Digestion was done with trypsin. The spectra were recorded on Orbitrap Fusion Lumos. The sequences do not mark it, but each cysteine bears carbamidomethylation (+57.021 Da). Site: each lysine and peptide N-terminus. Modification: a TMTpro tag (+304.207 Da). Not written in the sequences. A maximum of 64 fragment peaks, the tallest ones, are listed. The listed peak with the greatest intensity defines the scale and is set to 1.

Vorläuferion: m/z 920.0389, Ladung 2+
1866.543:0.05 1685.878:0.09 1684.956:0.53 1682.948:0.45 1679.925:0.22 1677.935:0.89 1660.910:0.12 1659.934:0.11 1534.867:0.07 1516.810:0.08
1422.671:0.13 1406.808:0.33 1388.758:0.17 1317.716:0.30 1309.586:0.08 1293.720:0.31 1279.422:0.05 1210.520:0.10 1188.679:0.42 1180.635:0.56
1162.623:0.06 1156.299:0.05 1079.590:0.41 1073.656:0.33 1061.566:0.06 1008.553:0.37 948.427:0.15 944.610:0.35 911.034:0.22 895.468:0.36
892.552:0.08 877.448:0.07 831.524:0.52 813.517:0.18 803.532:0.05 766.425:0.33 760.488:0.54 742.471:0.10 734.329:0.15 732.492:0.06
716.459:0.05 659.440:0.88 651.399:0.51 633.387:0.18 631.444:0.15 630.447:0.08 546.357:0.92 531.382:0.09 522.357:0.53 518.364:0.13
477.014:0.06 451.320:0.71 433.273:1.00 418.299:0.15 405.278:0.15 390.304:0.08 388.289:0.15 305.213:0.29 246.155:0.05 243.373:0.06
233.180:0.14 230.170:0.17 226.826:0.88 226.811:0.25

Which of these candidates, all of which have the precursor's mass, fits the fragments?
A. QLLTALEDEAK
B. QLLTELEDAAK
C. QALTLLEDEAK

QLLTALEDEAK, candidate A. b and y ions matched to peaks: 20 for A, 12 for B and 14 for C.

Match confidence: 99%
Ion assignments: 305.21 cleaved tag, 405.28 a_1, 433.27 b_1, 451.32 y_1, 518.36 a_2, 522.36 y_2, 546.36 b_2, 631.44 a_3, 633.39 y_3-H2O, 651.40 y_3, 659.44 b_3, 732.49 a_4, 742.47 b_4-H2O, 760.49 b_4, 766.43 y_4, 803.53 a_5, 813.52 b_5-H2O, 831.52 b_5, 895.47 y_5, 911.03 prec-H2O^2, 944.61 b_6, 1008.55 y_6, 1073.66 b_7, 1079.59 y_7, 1162.62 y_8-H2O, 1180.64 y_8, 1188.68 b_8, 1293.72 y_9, 1317.72 b_9, 1388.76 b_10, 1406.81 y_10
Apparently also in the isolation window: LIVFDVDEETEAR (2+, m/z 920.49): 246.16 y_2, 531.38 b_2, 630.45 b_3, 734.33 y_6, 892.55 b_5, 948.43 y_8, 1210.52 y_10, 1309.59 y_11, 1422.67 y_12